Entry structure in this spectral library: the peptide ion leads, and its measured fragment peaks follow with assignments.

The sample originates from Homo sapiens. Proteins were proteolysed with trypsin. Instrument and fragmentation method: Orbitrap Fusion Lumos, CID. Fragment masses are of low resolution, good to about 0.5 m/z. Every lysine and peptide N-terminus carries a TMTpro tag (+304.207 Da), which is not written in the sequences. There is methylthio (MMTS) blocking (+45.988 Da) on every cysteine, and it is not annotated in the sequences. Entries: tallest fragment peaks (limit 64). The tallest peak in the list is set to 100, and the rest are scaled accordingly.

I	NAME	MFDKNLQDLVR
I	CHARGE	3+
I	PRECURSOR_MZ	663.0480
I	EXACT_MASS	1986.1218
       m/z    rel_int        ion
================================
    267.10          2
    387.28         19         y3
    388.09          5     y3 13C
    408.24          3         a1
    436.25          5         b1
    451.27          8
    501.36          2
    503.23          4
    505.59          2
    534.87          2
    560.24          2
    565.71          3
    566.39          3
    575.45          3
    583.33          5         b2
    586.23          2
    606.41          2
    613.25          2
    623.14          5       b5^2
    628.76          3
    630.27          3         y5
    631.79          4
    632.71          2
    634.56          2
    643.67          2
    645.47         23       y8^2
    646.33          9
    647.30          4
    654.46          9
    657.49          8 parent-18^3
    679.87          8       b6^2
    681.48          2
    696.20          3
    698.37         15         b3
    699.41          9
    705.28          2
    741.22          3
    743.44          4
    776.61          7      y10^2
    793.05          2
    801.17         41       b8^2
    802.11          5
    814.54          2
    842.24          4
    857.92          7
    878.73          5
    879.66          7
    893.49          3
    905.34          4
    906.04          3
    907.18         12      b10^2
    908.23          7
    913.82         56
    914.62        100
    915.73         47
    916.54         30
    917.55          9
    928.19          7
    929.02          3
    930.11          6
   1164.61          2
   1165.49          4
   1166.70          2
   1667.73          2
Confidence: 99%

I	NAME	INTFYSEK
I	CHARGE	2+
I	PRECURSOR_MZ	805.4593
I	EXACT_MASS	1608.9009
       m/z    rel_int        ion
================================
    390.35          5         a1
    418.36         22         b1
    419.18          5     b1 13C
    451.31         25         y1
    485.42          6
    578.53          8
    587.79          5    y7-18^2
    605.44          7         a3
    606.22          5
    621.88         11
    628.23          8
    631.44          6
    633.38         13         b3
    650.47          9      y3-17
    667.43         22         y3
    668.27         11     y3 13C
    676.39          5
    692.36          7
    714.85          5
    715.52         12
    723.72        100
    724.35         21
    748.41         43
    752.32          5
    762.36          8      b4-18
    774.74          6
    780.49         21         b4
    783.53         26
    787.54         25
    791.47         53
    796.62         84 parent-18^2
    797.41          7
    830.46         24         y4
    874.67          6
    887.46          6
    915.67          8
    943.46          8         b5
    977.50          9         y5
   1030.48          6         b6
   1078.60          8         y6
   1127.57          7
   1129.08          7
   1141.41          6
   1159.62         24         b7
   1175.63          7      y7-17
   1192.68         35         y7
   1193.68          8     y7 13C
   1305.70          7
   1306.78          9
   1377.86         10
   1378.80          7
   1380.66          8
   1432.69          6
   1433.71          6
   1435.76          6
   1448.83         26
   1449.76         57
   1450.73         29
   1451.77         20
   1452.74         35
   1453.76         34
   1454.86          9
   1455.85         24
   1457.05          6
Confidence: 99%

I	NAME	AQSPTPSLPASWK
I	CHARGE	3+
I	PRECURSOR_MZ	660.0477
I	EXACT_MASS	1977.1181
       m/z    rel_int        ion
================================
    434.65          5
    438.03          5
    440.20          5
    446.85         75       y5^2
    450.48          5
    451.32         57         y1
    452.27          9     y1 13C
    469.37          5
    478.09         15
    487.35          7
    503.18          8
    520.92          5
    525.52          7
    534.94        100    b8-18^2
    543.90         37       b8^2
    548.45          5
    561.30          5
    565.31          7
    578.60          5
    587.70          8
    589.41         16
    591.33          7         b3
    592.44          8       b9^2
    594.73          6
    595.50         33       y8^2
    610.79         14
    627.62         11
    628.38         12
    632.41          9
    637.43         38         y2
    638.48          8     y2 13C
    641.72          5
    642.34         12
    643.49         13
    645.49          8
    646.38          7
    647.74          8
    648.53          7
    650.97         96
    651.77          7
    652.59         13
    654.14         22 parent-18^3
    671.46         11 b11^2 or b4-17
    674.56          8
    675.39          6
    689.83          5
    694.29          6
    724.48         14         y3
    741.20          5
    754.71          5
    755.56         54   b12-18^2
    759.52          6
    764.55         12      b12^2
    789.44         30         b5
    874.37         11
    891.51          7
    892.49         85         y5
    893.52         25     y5 13C
    909.71         20
    910.67         12
    911.73         14
    939.71          6
   1086.58         46         b8
   1087.58         16     b8 13C
Confidence: 99%